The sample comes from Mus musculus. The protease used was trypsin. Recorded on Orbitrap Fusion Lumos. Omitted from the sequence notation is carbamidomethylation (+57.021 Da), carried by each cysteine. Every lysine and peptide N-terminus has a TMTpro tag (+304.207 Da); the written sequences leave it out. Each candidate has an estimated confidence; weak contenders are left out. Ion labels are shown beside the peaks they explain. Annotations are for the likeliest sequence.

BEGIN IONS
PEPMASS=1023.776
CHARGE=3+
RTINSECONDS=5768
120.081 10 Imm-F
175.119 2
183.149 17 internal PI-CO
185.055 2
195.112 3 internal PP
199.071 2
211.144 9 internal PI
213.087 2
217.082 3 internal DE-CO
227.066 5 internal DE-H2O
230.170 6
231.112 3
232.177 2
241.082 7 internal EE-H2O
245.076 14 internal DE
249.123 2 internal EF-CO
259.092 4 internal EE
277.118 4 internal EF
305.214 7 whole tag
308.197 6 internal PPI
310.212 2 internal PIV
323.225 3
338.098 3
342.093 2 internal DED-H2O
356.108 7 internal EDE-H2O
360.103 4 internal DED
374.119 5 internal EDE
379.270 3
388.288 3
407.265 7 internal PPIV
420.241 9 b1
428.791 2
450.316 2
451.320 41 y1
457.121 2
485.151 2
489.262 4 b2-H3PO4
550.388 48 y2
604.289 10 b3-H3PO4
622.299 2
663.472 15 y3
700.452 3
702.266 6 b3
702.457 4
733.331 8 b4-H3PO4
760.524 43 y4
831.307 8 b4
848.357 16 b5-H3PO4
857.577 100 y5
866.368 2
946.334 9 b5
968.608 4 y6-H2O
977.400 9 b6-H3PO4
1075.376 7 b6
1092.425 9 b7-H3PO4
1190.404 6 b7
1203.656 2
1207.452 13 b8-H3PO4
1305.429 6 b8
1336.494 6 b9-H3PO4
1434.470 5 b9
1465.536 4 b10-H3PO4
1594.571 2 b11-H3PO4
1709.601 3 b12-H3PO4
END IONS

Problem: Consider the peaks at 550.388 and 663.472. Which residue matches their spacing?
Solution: Gap 113.084: leucine or isoleucine (L/I), residue mass 113.084.

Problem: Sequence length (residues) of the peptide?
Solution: 20 residues in total.

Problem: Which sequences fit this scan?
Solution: DS[Phospho]DEDEDDEEEDEFEPPIVK
ID confidence: near certain

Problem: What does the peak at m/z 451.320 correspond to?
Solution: m/z: 451.320 | Ion: y1 | Description: the last residue (K), charge 1+

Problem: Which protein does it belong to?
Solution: Nucleolin (Ncl, P09405), residues 156 to 175.